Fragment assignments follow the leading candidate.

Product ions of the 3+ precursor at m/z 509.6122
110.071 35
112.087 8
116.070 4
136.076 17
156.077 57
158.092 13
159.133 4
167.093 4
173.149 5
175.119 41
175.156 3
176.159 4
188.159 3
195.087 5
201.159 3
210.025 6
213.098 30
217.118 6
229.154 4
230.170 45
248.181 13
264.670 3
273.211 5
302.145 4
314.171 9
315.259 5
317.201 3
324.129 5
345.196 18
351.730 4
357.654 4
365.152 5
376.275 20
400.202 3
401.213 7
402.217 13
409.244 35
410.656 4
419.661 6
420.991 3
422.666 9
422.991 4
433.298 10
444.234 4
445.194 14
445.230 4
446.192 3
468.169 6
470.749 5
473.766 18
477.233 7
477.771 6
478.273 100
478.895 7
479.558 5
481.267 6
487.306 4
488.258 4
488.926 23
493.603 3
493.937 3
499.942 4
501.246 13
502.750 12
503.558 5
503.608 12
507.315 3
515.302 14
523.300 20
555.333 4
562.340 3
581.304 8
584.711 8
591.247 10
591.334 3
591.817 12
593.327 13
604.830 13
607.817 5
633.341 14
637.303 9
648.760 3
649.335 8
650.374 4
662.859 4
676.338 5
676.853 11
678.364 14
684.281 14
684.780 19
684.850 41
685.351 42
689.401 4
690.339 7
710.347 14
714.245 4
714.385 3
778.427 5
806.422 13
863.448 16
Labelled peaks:
175.119 y1 +R
581.304 y5
710.347 y6 +E
591.817 y8++ +K[TMT6plex]D
345.196 b1 +[TMT6plex]-D
351.730 b2++ +K[TMT6plex]
409.244 b3++ +D
473.766 b4++ +E
523.300 b5++ +V
604.830 b6++ +Y
633.341 b7++ +G
676.853 b8++ +S
158.092 y1-NH3
302.145 y3-NH3
317.201 a1
503.608 precursor-H2O+++
112.087 Imm-R-NH3
136.076 Imm-Y
230.170 tag ion
Best hit: [TMT6plex]-DK[TMT6plex]DEVYGSR
ID confidence: 99%
Modifications: a TMT 6/10/11-plex tag on the N-terminus and a TMT 6/10/11-plex tag on K2
Theoretical neutral mass: 1525.8142 Da
Share of listed intensity explained: 27%
From protein: Protein RecA (recA, A0ABX6NL52)
Organism: Oceanidesulfovibrio marinus
Residues the ladder does not order: none

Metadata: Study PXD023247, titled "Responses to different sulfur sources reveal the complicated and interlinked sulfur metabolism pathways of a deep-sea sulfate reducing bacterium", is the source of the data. Sample organism: Oceanidesulfovibrio marinus. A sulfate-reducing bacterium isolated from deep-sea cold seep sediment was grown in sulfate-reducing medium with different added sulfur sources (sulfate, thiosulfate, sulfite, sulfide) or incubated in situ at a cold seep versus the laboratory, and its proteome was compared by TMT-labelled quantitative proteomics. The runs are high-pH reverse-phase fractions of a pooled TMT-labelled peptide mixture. The sample: run type: fraction series; strain: CS1; material: cells. Protein cleavage by trypsin. Tandem mass spectra were obtained on Q Exactive Plus by means of HCD fragmentation.